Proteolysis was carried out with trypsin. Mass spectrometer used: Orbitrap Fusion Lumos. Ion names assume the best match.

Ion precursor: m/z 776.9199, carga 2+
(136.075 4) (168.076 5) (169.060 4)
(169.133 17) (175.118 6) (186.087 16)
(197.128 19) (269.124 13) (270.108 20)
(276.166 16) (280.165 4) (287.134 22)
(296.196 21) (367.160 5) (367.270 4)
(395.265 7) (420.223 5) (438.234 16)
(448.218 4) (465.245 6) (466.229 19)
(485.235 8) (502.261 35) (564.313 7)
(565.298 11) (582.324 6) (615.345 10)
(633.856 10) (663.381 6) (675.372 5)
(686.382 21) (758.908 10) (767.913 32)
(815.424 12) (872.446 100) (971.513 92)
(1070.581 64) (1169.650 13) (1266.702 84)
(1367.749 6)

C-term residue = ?
Arginine (R)

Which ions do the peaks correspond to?
175.118 y1 | 276.166 y2 | 502.261 y4 | 615.345 y5 | 686.382 y6 | 815.424 y7 | 872.446 y8 | 971.513 y9 | 1070.581 y10 | 1169.650 y11 | 1266.702 y12 | 633.856 y12^2 | 1367.749 y13 | 186.087 b2 | 287.134 b3 | 582.324 b6 | 485.235 y4-NH3 | 675.372 y13-H2O^2 | 168.076 b2-H2O | 169.060 b2-NH3 | 269.124 b3-H2O | 270.108 b3-NH3 | 367.160 b4-NH3 | 465.245 b5-H2O | 466.229 b5-NH3 | 564.313 b6-H2O | 565.298 b6-NH3 | 663.381 b7-H2O | 767.913 precursor-H2O^2 | 169.133 PV-CO internal | 197.128 PV internal | 296.196 PVV internal | 395.265 PVVV internal

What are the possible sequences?
QGTPVVVGEALPETR (99%)

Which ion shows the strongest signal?
Peak m/z 872.446 -> y8: the last 8 residues (GEALPETR), charge 1+.

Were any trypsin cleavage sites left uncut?
There are none.